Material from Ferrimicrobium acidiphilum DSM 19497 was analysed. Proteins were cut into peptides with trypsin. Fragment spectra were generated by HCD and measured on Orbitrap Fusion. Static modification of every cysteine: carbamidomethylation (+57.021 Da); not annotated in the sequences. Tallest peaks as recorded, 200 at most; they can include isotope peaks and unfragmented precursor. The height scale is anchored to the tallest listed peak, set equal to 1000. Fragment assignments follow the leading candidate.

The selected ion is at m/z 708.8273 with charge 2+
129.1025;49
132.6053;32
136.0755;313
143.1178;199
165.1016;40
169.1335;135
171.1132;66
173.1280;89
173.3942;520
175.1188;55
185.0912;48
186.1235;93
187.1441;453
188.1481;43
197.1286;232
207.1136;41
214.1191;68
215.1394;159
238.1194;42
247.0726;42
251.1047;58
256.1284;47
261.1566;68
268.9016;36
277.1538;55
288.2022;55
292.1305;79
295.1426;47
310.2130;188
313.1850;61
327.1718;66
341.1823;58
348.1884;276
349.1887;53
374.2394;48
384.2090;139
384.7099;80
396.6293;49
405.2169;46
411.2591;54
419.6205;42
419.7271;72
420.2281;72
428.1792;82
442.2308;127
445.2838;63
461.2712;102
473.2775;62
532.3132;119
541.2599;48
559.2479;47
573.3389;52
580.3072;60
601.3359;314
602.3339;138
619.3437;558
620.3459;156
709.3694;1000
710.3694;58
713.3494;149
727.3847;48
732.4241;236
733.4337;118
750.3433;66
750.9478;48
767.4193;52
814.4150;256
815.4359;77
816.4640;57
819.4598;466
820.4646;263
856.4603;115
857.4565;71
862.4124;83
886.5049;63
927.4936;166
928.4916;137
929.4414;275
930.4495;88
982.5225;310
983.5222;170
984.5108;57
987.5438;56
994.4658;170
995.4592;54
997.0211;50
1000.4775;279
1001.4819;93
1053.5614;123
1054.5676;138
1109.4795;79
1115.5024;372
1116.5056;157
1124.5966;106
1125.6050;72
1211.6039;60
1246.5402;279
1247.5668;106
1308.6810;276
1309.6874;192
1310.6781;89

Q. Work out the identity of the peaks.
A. 175.12 -> y1+ +R | 288.20 -> y2+ +L | 580.31 -> y4+ +YE | 727.38 -> y5+ +F | 814.42 -> y6+ +S | 929.44 -> y7+ +D | 1000.48 -> y8+ +A | 1115.50 -> y9+ +D | 1246.54 -> y10+ +M | 171.11 -> b2+ +GI | 143.12 -> a2+ | 136.08 -> Y immonium | 930.45 -> y7+ iso1 | 1001.48 -> y8+ iso1 | 1116.51 -> y9+ iso1

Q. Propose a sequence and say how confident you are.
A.
- GIMDADSFYELR: 99%
Probable co-eluting peptide: TLPVIYQPSAAYSISAISNK (3+), giving 215.14 -> b2+ | 261.16 -> y2+ | 348.19 -> y3+ | 411.26 -> b4+ | 461.27 -> y4+ | 532.31 -> y5+ | 619.34 -> y6+ | 732.42 -> y7+ | 819.46 -> y8+ | 982.52 -> y9+ | 1053.56 -> y10+ | 1124.60 -> y11+ | 1308.68 -> y13+